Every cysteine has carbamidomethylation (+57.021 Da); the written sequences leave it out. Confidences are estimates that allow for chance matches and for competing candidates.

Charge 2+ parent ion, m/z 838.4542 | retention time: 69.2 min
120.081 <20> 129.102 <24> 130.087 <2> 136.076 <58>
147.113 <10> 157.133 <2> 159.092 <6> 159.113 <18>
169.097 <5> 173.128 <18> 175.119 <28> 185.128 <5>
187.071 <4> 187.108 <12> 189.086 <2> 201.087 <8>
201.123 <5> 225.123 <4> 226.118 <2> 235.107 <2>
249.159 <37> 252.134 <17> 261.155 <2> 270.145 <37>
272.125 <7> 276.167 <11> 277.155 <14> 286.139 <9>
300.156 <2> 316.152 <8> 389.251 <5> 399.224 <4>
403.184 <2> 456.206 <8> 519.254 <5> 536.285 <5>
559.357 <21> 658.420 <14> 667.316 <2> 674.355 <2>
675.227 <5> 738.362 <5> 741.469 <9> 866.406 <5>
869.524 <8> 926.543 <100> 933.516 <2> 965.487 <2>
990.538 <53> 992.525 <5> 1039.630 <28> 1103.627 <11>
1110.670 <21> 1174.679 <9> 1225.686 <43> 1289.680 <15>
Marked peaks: 175.119 -> y1 +R, 276.167 -> y2 +T, 389.251 -> y3 +I, 559.357 -> y5 +GL, 658.420 -> y6 +V, 933.516 -> y8 +QM[Oxidation], 990.538 -> y9 +G, 1103.627 -> y10 +L, 1289.680 -> y12 +DA, 187.108 -> b2 +VS, 869.524 -> y8-CH4SO, 926.543 -> y9-CH4SO, 1039.630 -> y10-CH4SO, 1110.670 -> y11-CH4SO, 1225.686 -> y12-CH4SO, 169.097 -> b2-H2O, 270.145 -> b3-H2O, 159.113 -> a2, 286.139 -> internal VDA, 300.156 -> internal DAL, 316.152 -> internal TVD, 399.224 -> internal VDAL, 403.184 -> internal STVD
Likeliest peptide: VSTVDALGQM[Oxidation]VGLITR 99%
Modifications: oxidation on M10; Molecular formula: C71H126N20O24S; Precursor mass error: -2.2 ppm; Order not fixed by the main ion series: V1-S2, T3-V4, D5-A6, Q9-M10, G12-L13

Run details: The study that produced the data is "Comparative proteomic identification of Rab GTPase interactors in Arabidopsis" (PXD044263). The sample was sourced from Arabidopsis thaliana. Sample conditions: strain: Col-0; material: roots; treatment: naphthyl acetic acid; dose: 5 µM; time: 3 days after treatment (17 days growth); medium: 0.3x Murashige and Skoog, 1% sucrose, liquid; extract: anti-GFP co-immunoprecipitation of crosslinked microsomes. The protein sample was treated with trypsin for digestion. The measurements were made on Q Exactive.